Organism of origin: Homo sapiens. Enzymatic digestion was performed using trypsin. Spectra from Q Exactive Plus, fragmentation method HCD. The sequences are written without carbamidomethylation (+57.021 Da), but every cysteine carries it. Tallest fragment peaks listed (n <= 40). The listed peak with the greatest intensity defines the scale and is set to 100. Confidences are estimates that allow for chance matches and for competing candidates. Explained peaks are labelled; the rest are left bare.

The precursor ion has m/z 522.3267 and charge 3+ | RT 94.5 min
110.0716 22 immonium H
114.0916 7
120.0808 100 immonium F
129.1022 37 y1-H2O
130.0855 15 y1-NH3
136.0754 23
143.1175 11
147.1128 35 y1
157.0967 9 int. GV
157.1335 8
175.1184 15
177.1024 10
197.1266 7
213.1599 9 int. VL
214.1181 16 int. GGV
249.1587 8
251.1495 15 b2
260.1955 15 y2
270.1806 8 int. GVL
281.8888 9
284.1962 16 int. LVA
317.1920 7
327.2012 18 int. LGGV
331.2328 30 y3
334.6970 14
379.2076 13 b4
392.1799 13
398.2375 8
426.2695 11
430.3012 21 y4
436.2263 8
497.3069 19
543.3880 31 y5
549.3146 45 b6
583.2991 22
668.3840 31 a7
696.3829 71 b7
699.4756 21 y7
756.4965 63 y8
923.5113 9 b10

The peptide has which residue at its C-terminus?
Lysine (K).

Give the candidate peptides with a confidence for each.
IHGALGFLGGVLVALK (confidence 0.99)